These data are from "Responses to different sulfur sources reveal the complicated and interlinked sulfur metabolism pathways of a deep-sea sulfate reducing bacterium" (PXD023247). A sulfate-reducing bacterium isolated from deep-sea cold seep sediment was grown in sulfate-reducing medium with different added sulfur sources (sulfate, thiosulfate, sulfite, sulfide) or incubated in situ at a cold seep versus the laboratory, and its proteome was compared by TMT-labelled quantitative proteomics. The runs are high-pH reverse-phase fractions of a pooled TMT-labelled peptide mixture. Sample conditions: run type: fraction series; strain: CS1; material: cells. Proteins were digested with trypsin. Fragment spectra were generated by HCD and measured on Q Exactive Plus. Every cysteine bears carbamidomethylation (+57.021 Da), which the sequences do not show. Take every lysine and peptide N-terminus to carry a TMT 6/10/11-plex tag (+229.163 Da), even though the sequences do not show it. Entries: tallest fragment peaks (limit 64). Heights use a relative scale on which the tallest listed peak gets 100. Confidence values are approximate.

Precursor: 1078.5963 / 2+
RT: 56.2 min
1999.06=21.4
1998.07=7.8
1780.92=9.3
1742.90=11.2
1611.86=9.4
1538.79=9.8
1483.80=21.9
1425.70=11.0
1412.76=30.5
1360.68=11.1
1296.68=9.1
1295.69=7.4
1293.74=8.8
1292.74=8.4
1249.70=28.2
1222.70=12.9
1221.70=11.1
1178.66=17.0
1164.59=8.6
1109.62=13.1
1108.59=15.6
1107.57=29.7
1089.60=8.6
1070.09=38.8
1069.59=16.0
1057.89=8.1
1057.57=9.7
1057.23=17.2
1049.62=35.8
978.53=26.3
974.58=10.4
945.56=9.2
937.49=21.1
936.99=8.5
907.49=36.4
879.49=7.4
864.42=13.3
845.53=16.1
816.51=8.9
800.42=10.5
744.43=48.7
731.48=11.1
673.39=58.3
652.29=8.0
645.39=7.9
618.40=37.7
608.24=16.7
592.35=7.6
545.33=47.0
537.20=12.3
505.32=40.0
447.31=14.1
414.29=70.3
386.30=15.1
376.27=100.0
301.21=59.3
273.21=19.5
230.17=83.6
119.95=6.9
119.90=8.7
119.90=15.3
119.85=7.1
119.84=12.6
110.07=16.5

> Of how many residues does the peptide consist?
Peptide length = 15 residues.

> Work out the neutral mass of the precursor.
2155.178 Da. Working: subtract the proton mass 1.00728 from the m/z, then multiply by 2.

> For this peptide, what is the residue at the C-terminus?
Lysine, K.

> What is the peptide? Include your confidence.
* AIMQAYAEGFNILEK (99%)

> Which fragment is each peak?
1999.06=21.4 ?
1998.07=7.8 ?
1780.92=9.3 b14
1742.90=11.2 y13
1611.86=9.4 y12
1538.79=9.8 b12
1483.80=21.9 y11
1425.70=11.0 b11
1412.76=30.5 y10
1360.68=11.1 ?
1296.68=9.1 ?
1295.69=7.4 ?
1293.74=8.8 ?
1292.74=8.4 ?
1249.70=28.2 y9
1222.70=12.9 ?
1221.70=11.1 ?
1178.66=17.0 y8
1164.59=8.6 b9
1109.62=13.1 ?
1108.59=15.6 ?
1107.57=29.7 b8
1089.60=8.6 ?
1070.09=38.8 precursor-NH3++
1069.59=16.0 precursor-H2O++
1057.89=8.1 ?
1057.57=9.7 ?
1057.23=17.2 ?
1049.62=35.8 y7
978.53=26.3 b7
974.58=10.4 y6-H2O
945.56=9.2 ?
937.49=21.1 ?
936.99=8.5 ?
907.49=36.4 b6
879.49=7.4 a6
864.42=13.3 ?
845.53=16.1 y5
816.51=8.9 ?
800.42=10.5 ?
744.43=48.7 b5
731.48=11.1 y4
673.39=58.3 b4
652.29=8.0 ?
645.39=7.9 a4
618.40=37.7 y3
608.24=16.7 ?
592.35=7.6 ?
545.33=47.0 b3
537.20=12.3 ?
505.32=40.0 y2
447.31=14.1 ?
414.29=70.3 b2
386.30=15.1 a2
376.27=100.0 y1
301.21=59.3 b1
273.21=19.5 a1
230.17=83.6 intact tag
119.95=6.9 ?
119.90=8.7 ?
119.90=15.3 ?
119.85=7.1 ?
119.84=12.6 ?
110.07=16.5 ?

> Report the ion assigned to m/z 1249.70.
The peak at m/z 1249.70 is the ion y9, which here means the last 9 residues (AEGFNILEK), charge 1+.

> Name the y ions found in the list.
y1, y2, y3, y4, y5, y7, y8, y9, y10, y11, y12 and y13.

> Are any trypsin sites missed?
No, none.

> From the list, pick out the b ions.
b1, b2, b3, b4, b5, b6, b7, b8, b9, b11, b12 and b14.